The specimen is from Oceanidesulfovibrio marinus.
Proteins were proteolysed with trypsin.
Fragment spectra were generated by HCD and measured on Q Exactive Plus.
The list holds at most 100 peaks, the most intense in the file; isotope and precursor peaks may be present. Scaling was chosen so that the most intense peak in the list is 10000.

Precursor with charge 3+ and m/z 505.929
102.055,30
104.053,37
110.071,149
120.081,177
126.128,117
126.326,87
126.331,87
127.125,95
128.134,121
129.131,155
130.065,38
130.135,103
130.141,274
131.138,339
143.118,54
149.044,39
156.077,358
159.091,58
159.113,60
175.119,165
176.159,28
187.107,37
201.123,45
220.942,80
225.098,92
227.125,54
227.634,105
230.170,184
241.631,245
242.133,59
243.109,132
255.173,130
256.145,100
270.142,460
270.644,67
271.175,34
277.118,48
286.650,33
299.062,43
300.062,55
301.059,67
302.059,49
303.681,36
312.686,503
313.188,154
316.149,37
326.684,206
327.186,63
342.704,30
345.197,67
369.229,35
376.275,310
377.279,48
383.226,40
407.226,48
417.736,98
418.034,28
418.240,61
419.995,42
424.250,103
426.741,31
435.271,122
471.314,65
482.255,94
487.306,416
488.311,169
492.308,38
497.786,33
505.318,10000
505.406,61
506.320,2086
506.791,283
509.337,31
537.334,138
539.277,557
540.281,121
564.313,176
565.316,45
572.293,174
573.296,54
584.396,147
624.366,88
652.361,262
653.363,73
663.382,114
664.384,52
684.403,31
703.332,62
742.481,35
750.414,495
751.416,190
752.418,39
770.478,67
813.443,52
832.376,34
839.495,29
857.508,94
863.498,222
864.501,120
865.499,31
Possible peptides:
1) [TMT6plex]-HGIFEMPNWR | moderate
Precursor neutral mass: 1514.765 Da
Marked peaks: 102.06: imm. E; 104.05: imm. M; 110.07: imm. H; 120.08: imm. F; 126.13: tag reporter; 127.13: tag reporter; 128.13: tag reporter; 129.13: tag reporter; 130.14: tag reporter; 130.14: tag reporter; 131.14: tag reporter; 159.09: imm. W; 175.12: y1; 230.17: tag ion; 286.65: y4²⁺; 342.70: b4²⁺; 407.23: b5²⁺; 424.25: b2; 509.34: a3; 537.33: b3; 572.29: y4; 573.30: y4 13C; 684.40: b4; 703.33: y5; 813.44: b5; 832.38: y6